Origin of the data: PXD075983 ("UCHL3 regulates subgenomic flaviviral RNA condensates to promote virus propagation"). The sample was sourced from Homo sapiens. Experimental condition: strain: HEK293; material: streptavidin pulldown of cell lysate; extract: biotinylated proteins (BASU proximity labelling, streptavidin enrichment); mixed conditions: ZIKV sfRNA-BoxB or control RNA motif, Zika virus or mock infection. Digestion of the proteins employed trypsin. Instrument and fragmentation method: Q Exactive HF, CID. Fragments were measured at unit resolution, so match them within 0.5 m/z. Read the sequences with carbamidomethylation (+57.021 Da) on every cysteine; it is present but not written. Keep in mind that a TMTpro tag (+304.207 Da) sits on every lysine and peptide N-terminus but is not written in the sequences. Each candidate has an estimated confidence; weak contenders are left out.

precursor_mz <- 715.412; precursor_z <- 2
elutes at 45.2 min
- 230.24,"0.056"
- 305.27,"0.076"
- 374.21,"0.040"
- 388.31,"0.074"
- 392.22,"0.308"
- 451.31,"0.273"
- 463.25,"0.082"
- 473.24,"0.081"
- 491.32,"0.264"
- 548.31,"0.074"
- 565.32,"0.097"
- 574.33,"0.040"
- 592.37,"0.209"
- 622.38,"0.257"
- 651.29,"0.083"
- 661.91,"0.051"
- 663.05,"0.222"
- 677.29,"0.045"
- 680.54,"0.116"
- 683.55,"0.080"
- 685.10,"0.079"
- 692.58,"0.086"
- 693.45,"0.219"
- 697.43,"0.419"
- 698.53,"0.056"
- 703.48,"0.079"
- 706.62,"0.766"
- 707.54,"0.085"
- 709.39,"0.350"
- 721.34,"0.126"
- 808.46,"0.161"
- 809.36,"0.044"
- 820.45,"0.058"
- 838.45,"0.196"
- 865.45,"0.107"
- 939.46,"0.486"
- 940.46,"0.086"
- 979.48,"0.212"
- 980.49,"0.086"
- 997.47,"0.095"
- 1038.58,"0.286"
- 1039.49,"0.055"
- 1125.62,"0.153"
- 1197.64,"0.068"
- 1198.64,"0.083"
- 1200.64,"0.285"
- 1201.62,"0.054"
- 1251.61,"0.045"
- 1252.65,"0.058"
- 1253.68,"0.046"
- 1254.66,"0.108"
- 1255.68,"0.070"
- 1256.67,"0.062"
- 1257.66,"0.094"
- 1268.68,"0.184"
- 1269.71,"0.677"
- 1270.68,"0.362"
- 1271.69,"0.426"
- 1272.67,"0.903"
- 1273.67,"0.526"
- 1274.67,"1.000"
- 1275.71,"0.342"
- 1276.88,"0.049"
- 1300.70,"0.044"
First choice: SVTESGNK
Conf.: 0.99
Elemental formula: C48[13C]14H106N12[15N]4O21
Bonds covered: 7 of 7
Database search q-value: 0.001
Species: Homo sapiens
Matched peaks:
- 230.24,"0.056" (unassigned)
- 305.27,"0.076" (unassigned)
- 374.21,"0.040" (unassigned)
- 388.31,"0.074" (unassigned)
- 392.22,"0.308" (b1)
- 451.31,"0.273" (y1)
- 463.25,"0.082" (a2)
- 473.24,"0.081" (b2-H2O)
- 491.32,"0.264" (b2)
- 548.31,"0.074" (y2-NH3)
- 565.32,"0.097" (y2)
- 574.33,"0.040" (b3-H2O)
- 592.37,"0.209" (b3)
- 622.38,"0.257" (y3)
- 651.29,"0.083" (unassigned)
- 661.91,"0.051" (unassigned)
- 663.05,"0.222" (unassigned)
- 677.29,"0.045" (unassigned)
- 680.54,"0.116" (unassigned)
- 683.55,"0.080" (unassigned)
- 685.10,"0.079" (unassigned)
- 692.58,"0.086" (unassigned)
- 693.45,"0.219" (a4)
- 697.43,"0.419" (unassigned)
- 698.53,"0.056" (unassigned)
- 703.48,"0.079" (b4-H2O)
- 706.62,"0.766" (p-H2O++)
- 707.54,"0.085" (unassigned)
- 709.39,"0.350" (y4)
- 721.34,"0.126" (b4)
- 808.46,"0.161" (b5)
- 809.36,"0.044" (b5 M+1)
- 820.45,"0.058" (y5-H2O)
- 838.45,"0.196" (y5)
- 865.45,"0.107" (b6)
- 939.46,"0.486" (y6)
- 940.46,"0.086" (y6 M+1)
- 979.48,"0.212" (b7)
- 980.49,"0.086" (b7 M+1)
- 997.47,"0.095" (unassigned)
- 1038.58,"0.286" (y7)
- 1039.49,"0.055" (y7 M+1)
- 1125.62,"0.153" (unassigned)
- 1197.64,"0.068" (unassigned)
- 1198.64,"0.083" (unassigned)
- 1200.64,"0.285" (unassigned)
- 1201.62,"0.054" (unassigned)
- 1251.61,"0.045" (unassigned)
- 1252.65,"0.058" (unassigned)
- 1253.68,"0.046" (unassigned)
- 1254.66,"0.108" (unassigned)
- 1255.68,"0.070" (unassigned)
- 1256.67,"0.062" (unassigned)
- 1257.66,"0.094" (unassigned)
- 1268.68,"0.184" (unassigned)
- 1269.71,"0.677" (unassigned)
- 1270.68,"0.362" (unassigned)
- 1271.69,"0.426" (unassigned)
- 1272.67,"0.903" (unassigned)
- 1273.67,"0.526" (unassigned)
- 1274.67,"1.000" (unassigned)
- 1275.71,"0.342" (unassigned)
- 1276.88,"0.049" (unassigned)
- 1300.70,"0.044" (unassigned)